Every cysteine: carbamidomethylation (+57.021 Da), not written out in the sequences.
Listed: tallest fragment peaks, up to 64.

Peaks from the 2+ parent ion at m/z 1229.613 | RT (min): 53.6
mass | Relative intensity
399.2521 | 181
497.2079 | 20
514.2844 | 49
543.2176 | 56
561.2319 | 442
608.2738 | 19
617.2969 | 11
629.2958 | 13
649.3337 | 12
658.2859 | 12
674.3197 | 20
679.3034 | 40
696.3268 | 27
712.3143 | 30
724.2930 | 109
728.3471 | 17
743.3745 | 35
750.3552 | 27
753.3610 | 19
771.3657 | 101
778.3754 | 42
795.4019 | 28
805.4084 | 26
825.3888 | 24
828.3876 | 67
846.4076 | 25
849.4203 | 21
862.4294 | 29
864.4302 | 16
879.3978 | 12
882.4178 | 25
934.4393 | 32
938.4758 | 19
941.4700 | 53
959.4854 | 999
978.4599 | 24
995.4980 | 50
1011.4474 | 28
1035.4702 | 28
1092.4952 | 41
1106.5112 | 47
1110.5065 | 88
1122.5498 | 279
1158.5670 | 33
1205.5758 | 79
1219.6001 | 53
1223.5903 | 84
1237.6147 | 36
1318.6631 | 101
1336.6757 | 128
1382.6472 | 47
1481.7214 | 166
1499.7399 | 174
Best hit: VAGNGPLGEAEDLLYPGGSFDPLGL (90%)
Elemental formula: C111H168N26O37 | Calculated monoisotopic mass: 2457.2064 Da | Cleavages seen: 8 of 24 | Precursor neutral mass: 2457.211 Da | Termini: one end was not made by the enzyme | Residues the ladder does not order: V1-E9, A10-D12, G18-F20, D21-L25
Annotation: 514.2844 y5; 561.2319 int(PGGSFD); 649.3337 b8-NH3; 778.3754 b9-NH3; 795.4019 b9; 805.4084 y8; 849.4203 b10-NH3; 862.4294 y9; 941.4700 y10-H2O; 959.4854 y10; 978.4599 b11-NH3; 1092.4952 b12-H2O; 1110.5065 b12; 1122.5498 y11; 1205.5758 b13-H2O; 1223.5903 b13; 1318.6631 b14-H2O; 1336.6757 b14; 1481.7214 b15-H2O; 1499.7399 b15

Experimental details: Organism of origin: Arabidopsis thaliana. The sample: strain: Col-0; time: 2.5 weeks growth; medium: soil, 16 hour photoperiod. Protein digestion was performed with trypsin. Acquisition instrument: Q Exactive.